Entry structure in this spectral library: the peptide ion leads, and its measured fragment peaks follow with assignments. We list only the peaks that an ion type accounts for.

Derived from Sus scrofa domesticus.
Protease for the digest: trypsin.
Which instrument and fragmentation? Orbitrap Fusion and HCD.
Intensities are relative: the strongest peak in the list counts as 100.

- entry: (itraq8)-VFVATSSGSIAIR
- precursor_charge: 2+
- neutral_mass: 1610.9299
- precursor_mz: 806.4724
Ion m/z	I	Ion
175.119	64	y1
288.204	10	y2
376.287	20	a1
404.276	100	b1
523.350	12	a2
551.346	35	b2
650.421	15	b3
703.412	9	y7
721.445	9	b4
790.447	15	y8
891.492	22	y9
962.529	43	y10
1061.600	33	y11
1190.668	15	y12-H2O
1208.663	75	y12
END
Chance of being right: 0.99

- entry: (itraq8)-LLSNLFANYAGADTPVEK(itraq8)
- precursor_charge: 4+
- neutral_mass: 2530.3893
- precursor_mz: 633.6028
Ion m/z	I	Ion
129.066	10	internal-AG
136.076	44	Imm-Y
169.134	38	internal-PV-CO
184.071	4	internal-SN-H2O
186.087	12	internal-AN
189.087	4	internal-DT-CO
191.118	4	internal-FA-CO
197.129	16	internal-PV
200.102	4	internal-AGA
202.082	6	internal-SN
207.113	4	internal-YA-CO
217.082	12	internal-DT
219.113	7	internal-FA
235.108	5	internal-YA
244.093	8	internal-GAD
250.118	14	internal-NY-CO
278.114	11	internal-NY
292.129	5	internal-YAG
315.130	7	internal-AGAD
326.172	7	internal-PVE
345.139	9	internal-GADT
349.151	16	internal-ANY
388.743	24	y4++
390.297	6	a1
418.292	71	b1
451.313	59	y1
531.377	39	b2
562.346	23	y2-H2O
580.356	74	y2
600.398	16	b3-H2O
618.409	16	b3
679.424	26	y3
704.459	7	a4
714.441	16	b4-H2O
732.451	100	b4
776.478	49	y4
845.536	69	b5
964.607	4	a6
975.569	4	b6-NH3
992.593	28	b6
1063.640	15	b7
1120.608	5	y8
1177.684	16	b8
END
Chance of being right: 0.99

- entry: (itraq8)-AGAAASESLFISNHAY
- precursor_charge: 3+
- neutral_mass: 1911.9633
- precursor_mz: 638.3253
Ion m/z	I	Ion
110.071	100	Imm-H
136.076	68	Imm-Y
182.081	14	y1
376.244	53	b1
390.179	14	y3
433.266	26	b2
476.315	11	a3
504.304	56	b3
575.341	65	b4
646.378	48	b5
715.409	18	b6-H2O
733.419	16	b6
862.450	17	b7
931.476	34	b8-H2O
949.491	23	b8
END
Chance of being right: 0.99